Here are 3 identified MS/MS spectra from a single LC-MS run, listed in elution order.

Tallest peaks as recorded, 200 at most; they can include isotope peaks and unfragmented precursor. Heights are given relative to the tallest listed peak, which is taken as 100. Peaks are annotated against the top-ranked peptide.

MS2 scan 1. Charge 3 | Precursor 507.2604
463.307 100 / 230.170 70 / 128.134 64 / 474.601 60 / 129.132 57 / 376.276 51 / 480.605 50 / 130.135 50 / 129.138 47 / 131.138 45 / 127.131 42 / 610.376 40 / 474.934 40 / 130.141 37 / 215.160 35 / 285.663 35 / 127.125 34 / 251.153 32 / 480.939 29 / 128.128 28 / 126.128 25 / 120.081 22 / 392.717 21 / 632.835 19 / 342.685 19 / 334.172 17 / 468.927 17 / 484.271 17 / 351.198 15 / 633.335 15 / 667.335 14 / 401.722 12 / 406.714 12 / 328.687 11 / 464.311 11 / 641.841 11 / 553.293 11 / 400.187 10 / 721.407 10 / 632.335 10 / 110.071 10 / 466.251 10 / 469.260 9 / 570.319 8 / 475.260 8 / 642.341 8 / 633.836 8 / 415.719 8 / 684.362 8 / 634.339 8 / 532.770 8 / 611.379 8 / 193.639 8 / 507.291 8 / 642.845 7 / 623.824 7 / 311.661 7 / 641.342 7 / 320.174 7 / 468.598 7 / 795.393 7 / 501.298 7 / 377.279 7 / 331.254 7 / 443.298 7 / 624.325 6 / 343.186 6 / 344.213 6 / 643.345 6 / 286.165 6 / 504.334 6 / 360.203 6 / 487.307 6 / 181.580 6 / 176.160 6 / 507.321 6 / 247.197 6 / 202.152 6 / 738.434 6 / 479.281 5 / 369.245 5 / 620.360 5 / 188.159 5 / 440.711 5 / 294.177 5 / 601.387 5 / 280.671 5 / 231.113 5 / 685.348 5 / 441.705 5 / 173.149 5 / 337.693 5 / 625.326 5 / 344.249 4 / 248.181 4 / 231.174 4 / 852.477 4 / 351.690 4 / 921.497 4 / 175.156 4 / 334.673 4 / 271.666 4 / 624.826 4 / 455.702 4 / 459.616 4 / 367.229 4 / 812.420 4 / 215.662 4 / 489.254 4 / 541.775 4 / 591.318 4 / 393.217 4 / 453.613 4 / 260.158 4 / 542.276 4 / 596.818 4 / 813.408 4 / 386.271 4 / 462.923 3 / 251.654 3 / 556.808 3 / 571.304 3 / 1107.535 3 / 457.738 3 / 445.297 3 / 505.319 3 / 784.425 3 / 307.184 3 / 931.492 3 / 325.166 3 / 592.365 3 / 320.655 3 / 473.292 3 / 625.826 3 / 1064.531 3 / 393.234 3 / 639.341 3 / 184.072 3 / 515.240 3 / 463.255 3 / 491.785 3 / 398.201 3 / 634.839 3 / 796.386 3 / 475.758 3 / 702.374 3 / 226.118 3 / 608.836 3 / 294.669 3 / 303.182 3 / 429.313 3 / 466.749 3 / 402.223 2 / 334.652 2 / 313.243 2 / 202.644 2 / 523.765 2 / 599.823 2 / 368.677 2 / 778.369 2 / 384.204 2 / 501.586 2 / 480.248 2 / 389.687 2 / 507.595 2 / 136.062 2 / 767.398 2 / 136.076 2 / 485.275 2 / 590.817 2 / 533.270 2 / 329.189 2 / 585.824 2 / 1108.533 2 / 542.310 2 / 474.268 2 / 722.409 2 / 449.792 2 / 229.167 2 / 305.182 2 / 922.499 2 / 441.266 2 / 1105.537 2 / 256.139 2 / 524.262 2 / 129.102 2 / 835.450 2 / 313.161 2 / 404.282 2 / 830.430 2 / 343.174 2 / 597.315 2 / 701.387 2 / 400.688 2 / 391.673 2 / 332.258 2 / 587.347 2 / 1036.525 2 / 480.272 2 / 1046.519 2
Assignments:
463.307,y2
230.170,cleaved tag
128.134,reporter
474.601,p-H3PO4+++
129.132,reporter
376.276,y1
130.135,reporter
129.138,reporter
131.138,reporter
127.131,reporter
610.376,y3
474.934,p-H3PO4+++ iso1
130.141,reporter
285.663,b3-H3PO4++
127.125,reporter
251.153,b2++
128.128,reporter
126.128,reporter
120.081,immonium F
342.685,b4-H3PO4++
484.271,b2-NH3
406.714,b5-H3PO4++
464.311,y2 iso1
721.407,y4-NH3
570.319,b3-H3PO4
684.362,b4-H3PO4
611.379,y3 iso1
193.639,b1++
501.298,b2
377.279,y1 iso1
343.186,b4-H3PO4++ iso1
286.165,b3-H3PO4++ iso1
738.434,y4
231.174,cleaved tag iso1
852.477,y5
921.497,y6-H3PO4
455.702,b5++
812.420,b5-H3PO4
386.271,b1
251.654,b2++ iso1
445.297,y2-H2O
592.365,y3-H2O
334.652,b3++
523.765,b7-H3PO4++
501.586,p-NH3+++
480.248,b6-H3PO4++
485.275,b2-NH3 iso1
722.409,y4-NH3 iso1
922.499,y6-H3PO4 iso1
524.262,b7-H3PO4++ iso1
835.450,y5-NH3
391.673,b4++
1036.525,y7-H3PO4
1046.519,b7-H3PO4
Leading candidate: (tmt)-RDS(ph)NQFSK(tmt) - confident
Molecular formula: C56[13C]8H105N16[15N]2O22P; Measured neutral mass: 1518.759 Da

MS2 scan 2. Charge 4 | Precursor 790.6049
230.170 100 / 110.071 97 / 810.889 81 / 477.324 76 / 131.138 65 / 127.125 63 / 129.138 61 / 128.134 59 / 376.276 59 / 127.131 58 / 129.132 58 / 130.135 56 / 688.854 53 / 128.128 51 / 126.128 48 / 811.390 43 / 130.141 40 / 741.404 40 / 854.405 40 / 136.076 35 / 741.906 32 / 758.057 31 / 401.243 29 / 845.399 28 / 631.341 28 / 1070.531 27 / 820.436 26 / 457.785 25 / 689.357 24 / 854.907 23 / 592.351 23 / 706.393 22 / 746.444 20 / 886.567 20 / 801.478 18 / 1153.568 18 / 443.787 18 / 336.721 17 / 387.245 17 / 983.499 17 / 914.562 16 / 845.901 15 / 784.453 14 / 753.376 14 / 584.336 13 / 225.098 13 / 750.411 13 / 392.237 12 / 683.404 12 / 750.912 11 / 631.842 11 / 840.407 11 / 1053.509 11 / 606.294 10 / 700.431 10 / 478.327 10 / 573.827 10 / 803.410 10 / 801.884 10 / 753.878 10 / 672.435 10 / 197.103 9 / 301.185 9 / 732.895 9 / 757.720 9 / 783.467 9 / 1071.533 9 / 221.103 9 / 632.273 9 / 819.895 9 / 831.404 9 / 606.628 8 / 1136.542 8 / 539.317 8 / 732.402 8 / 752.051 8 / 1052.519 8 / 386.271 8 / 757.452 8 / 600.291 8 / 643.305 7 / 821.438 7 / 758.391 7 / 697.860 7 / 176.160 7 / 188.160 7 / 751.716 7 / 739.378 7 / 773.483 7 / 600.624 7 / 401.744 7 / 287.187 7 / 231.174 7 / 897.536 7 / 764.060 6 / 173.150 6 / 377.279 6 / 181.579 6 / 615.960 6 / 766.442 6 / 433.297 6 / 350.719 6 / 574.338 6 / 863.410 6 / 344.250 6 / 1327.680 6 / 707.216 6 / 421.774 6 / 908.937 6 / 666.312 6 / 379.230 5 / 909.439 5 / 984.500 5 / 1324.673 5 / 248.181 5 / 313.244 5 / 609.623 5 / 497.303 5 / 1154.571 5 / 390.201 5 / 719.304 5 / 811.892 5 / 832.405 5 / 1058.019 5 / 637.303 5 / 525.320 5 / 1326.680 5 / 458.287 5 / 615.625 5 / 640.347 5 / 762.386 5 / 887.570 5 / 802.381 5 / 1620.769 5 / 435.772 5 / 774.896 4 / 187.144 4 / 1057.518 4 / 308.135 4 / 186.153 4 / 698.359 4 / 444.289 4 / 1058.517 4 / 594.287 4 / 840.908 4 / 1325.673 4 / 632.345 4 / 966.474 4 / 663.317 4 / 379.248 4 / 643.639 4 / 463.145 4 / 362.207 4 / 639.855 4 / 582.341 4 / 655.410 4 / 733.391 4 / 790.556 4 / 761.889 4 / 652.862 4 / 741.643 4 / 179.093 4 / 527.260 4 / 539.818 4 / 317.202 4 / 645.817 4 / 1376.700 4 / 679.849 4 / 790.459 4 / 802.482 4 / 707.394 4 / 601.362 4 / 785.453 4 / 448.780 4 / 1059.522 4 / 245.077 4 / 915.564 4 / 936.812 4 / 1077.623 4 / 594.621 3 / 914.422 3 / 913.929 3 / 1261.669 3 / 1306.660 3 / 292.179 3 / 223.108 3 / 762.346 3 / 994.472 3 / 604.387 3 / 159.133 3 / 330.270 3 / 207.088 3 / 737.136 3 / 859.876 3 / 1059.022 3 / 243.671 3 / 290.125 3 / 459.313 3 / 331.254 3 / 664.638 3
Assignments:
230.170,cleaved tag
110.071,immonium H
810.889,b12-H3PO4++
477.324,y2
131.138,reporter
127.125,reporter
129.138,reporter
128.134,reporter
376.276,y1
127.131,reporter
129.132,reporter
130.135,reporter
688.854,b10-H3PO4++
128.128,reporter
126.128,reporter
811.390,b12-H3PO4++ iso1
130.141,reporter
854.405,b13-H3PO4++
136.076,immonium Y
401.243,b5++
631.341,b9-H3PO4++
1070.531,y7
820.436,y5
457.785,b6++
689.357,b10-H3PO4++ iso1
854.907,b13-H3PO4++ iso1
592.351,y3
706.393,y4
886.567,a6
801.478,b5
1153.568,y8-CH4SO
983.499,y6
914.562,b6
784.453,b5-NH3
753.376,b11-H3PO4++
584.336,b3-NH3
225.098,int(SH)
392.237,b5-H2O++
683.404,b4-NH3
631.842,b9-H3PO4++ iso1
1053.509,y7-NH3
700.431,b4
478.327,y2 iso1
573.827,b8-H3PO4++
803.410,y5-NH3
753.878,b11-H3PO4++ iso1
672.435,a4
197.103,int(SH-CO)
301.185,b3++
783.467,b5-H2O
1071.533,y7 iso1
539.317,b7++
1052.519,y7-H2O
386.271,b1
821.438,y5 iso1
773.483,a5
401.744,b5++ iso1
231.174,cleaved tag iso1
897.536,b6-NH3
377.279,y1 iso1
350.719,b4++
574.338,y3-H2O
984.500,y6 iso1
497.303,b2-NH3
1154.571,y8-CH4SO iso1
811.892,b12-H3PO4++ iso2
458.287,b6++ iso1
887.570,a6 iso1
1620.769,b12-H3PO4
632.345,b9-H3PO4++ iso2
966.474,y6-NH3
527.260,y7-NH3++
539.818,b7++ iso1
1376.700,b10-H3PO4
802.482,b5 iso1
707.394,y4 iso1
601.362,b3
785.453,b5-NH3 iso1
448.780,b6-H2O++
245.077,int(DE)
915.564,b6 iso1
1077.623,b7
1261.669,b9-H3PO4
292.179,b3-H2O++
207.088,int(SH-H2O)
859.876,b12++
459.313,y2-H2O
Leading candidate: (tmt)-RQSVTIYS(ph)DDEDSHM(ox)SYNNDTK(tmt) - confident
Molecular formula: C122[13C]8H202N33[15N]2O52PS; Measured neutral mass: 3158.390 Da

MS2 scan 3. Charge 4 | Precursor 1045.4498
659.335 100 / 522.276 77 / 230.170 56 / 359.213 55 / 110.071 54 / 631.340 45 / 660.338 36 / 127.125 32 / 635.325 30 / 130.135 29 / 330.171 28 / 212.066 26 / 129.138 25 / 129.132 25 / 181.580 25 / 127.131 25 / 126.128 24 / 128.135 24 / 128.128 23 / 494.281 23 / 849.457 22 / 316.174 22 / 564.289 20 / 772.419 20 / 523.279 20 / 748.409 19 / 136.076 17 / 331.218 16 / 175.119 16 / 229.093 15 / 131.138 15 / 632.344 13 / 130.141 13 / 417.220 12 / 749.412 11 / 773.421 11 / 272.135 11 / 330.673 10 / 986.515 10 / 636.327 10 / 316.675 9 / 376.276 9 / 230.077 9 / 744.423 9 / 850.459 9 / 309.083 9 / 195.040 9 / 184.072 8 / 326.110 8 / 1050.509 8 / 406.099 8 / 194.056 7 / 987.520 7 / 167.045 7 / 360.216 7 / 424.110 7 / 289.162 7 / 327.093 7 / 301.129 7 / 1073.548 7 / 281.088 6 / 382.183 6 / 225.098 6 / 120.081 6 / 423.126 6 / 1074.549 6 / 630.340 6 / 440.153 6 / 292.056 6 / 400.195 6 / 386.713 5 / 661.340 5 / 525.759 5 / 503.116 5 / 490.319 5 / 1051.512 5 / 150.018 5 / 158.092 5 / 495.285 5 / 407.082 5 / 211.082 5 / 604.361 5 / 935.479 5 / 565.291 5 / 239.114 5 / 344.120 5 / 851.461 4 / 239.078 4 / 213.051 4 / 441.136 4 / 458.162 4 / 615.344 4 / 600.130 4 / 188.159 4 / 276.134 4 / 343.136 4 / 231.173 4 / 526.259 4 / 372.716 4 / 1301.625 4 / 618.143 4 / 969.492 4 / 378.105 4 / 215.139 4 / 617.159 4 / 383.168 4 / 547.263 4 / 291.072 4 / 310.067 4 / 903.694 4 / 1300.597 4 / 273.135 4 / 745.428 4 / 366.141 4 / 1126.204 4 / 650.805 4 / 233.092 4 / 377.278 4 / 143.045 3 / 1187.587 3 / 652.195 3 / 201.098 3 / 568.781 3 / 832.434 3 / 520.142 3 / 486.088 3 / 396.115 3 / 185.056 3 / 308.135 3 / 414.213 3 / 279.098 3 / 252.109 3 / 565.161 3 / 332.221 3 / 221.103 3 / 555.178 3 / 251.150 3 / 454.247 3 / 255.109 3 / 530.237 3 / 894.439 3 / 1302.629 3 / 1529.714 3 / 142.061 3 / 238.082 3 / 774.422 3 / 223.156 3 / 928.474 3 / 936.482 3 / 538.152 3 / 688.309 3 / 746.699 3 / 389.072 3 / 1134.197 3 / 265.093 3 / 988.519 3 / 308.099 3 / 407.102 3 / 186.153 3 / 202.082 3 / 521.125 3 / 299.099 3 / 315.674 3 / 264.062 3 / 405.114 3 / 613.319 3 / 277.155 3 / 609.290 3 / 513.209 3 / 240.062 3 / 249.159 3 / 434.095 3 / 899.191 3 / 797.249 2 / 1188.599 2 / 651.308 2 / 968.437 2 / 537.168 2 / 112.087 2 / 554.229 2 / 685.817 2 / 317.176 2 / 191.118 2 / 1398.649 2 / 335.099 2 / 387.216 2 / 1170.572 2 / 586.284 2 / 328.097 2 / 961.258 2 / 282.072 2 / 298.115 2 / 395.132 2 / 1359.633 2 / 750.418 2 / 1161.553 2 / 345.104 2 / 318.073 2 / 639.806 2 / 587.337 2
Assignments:
659.335,b3
522.276,b2
230.170,cleaved tag
359.213,b1
110.071,immonium H
631.340,a3
660.338,b3 iso1
127.125,reporter
635.325,y5
130.135,reporter
330.171,b3++
129.138,reporter
129.132,reporter
127.131,reporter
126.128,reporter
128.135,reporter
128.128,reporter
494.281,a2
849.457,y7
564.289,y4
772.419,b4
523.279,b2 iso1
748.409,y6
136.076,immonium Y
331.218,a1
175.119,y1
229.093,int(NN)
131.138,reporter
632.344,a3 iso1
130.141,reporter
417.220,y3
749.412,y6 iso1
773.421,b4 iso1
272.135,y2-NH3
330.673,b3++ iso1
986.515,y8
636.327,y5 iso1
230.077,int(DN)
744.423,a4
850.459,y7 iso1
184.072,int(NS-H2O)
1050.509,b6
987.520,y8 iso1
360.216,b1 iso1
289.162,y2
301.129,int(YH)
1073.548,y9
225.098,int(SH)
120.081,immonium F
1074.549,y9 iso1
400.195,y3-NH3
386.713,b4++
661.340,b3 iso2
525.759,b6++
1051.512,b6 iso1
158.092,y1-NH3
495.285,a2 iso1
935.479,b5
565.291,y4 iso1
239.114,int(HT)
344.120,int(DNN)
851.461,y7 iso2
458.162,int(DNNN)
276.134,int(FQ)
343.136,int(NNN)
231.173,cleaved tag iso1
526.259,b6++ iso1
1301.625,y11
969.492,y8-NH3
215.139,int(TL)
547.263,y4-NH3
273.135,int(YH-CO)
745.428,a4 iso1
1187.587,y10
201.098,int(NN-CO)
832.434,y7-NH3
414.213,int(YHI)
279.098,int(YD)
332.221,a1 iso1
221.103,int(HT-H2O)
251.150,int(HI)
1302.629,y11 iso1
1529.714,y13
774.422,b4 iso2
223.156,int(HI-CO)
936.482,b5 iso1
688.309,b9-NH3++
988.519,y8 iso2
202.082,int(NS)
277.155,int(IY)
249.159,int(IY-CO)
1188.599,y10 iso1
112.087,immonium R-NH3
1398.649,y12-NH3
387.216,b4++ iso1
1170.572,y10-NH3
750.418,y6 iso2
639.806,b8++
Leading candidate: (tmt)-EYHIYDNNNNNDNNNDNNNDNNNNSHTLAFQNR - confident
Molecular formula: C165[13C]4H245N58[15N]O67; Measured neutral mass: 4177.770 Da

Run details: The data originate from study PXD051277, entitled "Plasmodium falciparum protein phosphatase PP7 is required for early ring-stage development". The sample analysed here came from Plasmodium falciparum 3D7. The sample: strain: 3D7 DiCre PP7-HA:loxP; material: schizonts (saponin-lysed parasite pellet); medium: RPMI 1640 with Albumax II in human erythrocytes; extract: SMOAC phosphopeptide enrichment, basic reversed-phase fractionation; tmt channels: vehicle (DMSO) vs rapamycin-induced PP7 disruption, 5 each; fraction: fraction 4. Peptides were produced with trypsin as the protease. MS2 spectra: HCD, acquired on Orbitrap Eclipse.